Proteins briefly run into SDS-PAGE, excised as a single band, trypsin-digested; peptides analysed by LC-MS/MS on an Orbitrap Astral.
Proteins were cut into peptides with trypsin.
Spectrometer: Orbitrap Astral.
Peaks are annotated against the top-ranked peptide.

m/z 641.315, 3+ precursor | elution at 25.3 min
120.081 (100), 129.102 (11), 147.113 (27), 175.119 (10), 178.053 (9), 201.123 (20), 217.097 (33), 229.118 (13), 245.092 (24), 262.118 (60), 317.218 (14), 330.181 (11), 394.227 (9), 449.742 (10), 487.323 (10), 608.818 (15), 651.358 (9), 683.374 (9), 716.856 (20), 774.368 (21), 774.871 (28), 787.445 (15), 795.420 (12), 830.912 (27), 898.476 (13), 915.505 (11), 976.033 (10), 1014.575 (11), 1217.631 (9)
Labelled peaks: 147.113: y(1) +K, 317.218: y(3) +GL, 487.323: y(5) +GI, 787.445: y(7) +HY, 394.227: y(7)++, 915.505: y(8) +Q, 1014.575: y(9) +V, 608.818: y(11)++ +SD, 716.856: y(13)++ +SE, 774.368: y(14)++ +D, 830.912: y(15)++ +L, 262.118: b(2) +FN, 129.102: y(1)-H2O, 898.476: y(8)-NH3, 449.742: y(8)-NH3++, 245.092: b(2)-NH3, 201.123: internal LD-CO, 229.118: internal LD, 120.081: F immonium, 774.871: y(14)++ iso1
Suggested sequence: FNLDSESDVQHYGIGLK 70%; else FNLDSESDVQHYGIGIK 25%